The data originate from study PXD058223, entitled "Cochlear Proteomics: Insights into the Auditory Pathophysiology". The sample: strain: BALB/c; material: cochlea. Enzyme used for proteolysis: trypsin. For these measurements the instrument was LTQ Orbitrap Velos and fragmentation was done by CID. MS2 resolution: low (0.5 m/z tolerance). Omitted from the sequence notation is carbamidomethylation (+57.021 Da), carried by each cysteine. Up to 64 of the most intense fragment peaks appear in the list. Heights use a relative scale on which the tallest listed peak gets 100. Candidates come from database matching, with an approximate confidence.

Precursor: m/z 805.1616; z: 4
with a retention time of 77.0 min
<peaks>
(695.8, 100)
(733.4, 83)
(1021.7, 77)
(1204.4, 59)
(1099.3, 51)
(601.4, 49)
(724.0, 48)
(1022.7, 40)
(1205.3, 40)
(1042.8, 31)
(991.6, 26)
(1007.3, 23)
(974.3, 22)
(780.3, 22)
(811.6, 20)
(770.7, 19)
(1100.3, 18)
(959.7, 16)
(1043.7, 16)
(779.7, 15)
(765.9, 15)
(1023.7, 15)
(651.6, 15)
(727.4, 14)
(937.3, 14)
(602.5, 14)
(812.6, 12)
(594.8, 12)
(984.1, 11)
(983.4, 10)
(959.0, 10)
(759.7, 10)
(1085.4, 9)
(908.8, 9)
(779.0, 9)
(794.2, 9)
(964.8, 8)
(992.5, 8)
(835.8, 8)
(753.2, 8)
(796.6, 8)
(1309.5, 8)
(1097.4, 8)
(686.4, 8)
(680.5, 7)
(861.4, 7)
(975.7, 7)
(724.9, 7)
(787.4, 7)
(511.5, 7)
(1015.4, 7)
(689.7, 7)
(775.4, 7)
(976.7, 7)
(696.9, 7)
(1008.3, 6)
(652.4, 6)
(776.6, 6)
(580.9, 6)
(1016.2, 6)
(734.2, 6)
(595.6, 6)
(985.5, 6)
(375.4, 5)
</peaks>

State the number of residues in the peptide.
A total of 27 residues.

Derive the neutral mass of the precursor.
3216.617 Da, calculated as (m/z − 1.00728) × 4.

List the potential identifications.
DMYDLHHLYITDNSLDHIPLPLPESLR
Chance of being right: 90%

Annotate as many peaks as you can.
695.8 b17+++
733.4 b18+++
1021.7 y9
1204.4 b20++
1099.3 b18++
601.4 y5
1022.7 y9 M+1
1042.8 b17++
991.6 y25+++
974.3 b16++
811.6 y7
651.6 b10++
937.3 y24+++
602.5 y5 M+1
812.6 y7 M+1
594.8 b9++
959.0 y17++
759.7 b12++ or b19-H2O+++
908.8 y16++
794.2 y14++
835.8 b21+++
1309.5 b22++
1097.4 y19++
511.5 y9++
775.4 b6
375.4 y3

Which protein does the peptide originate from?
Epiphycan (Epyc, P70186), residues 235 to 261.

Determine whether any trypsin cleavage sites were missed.
No.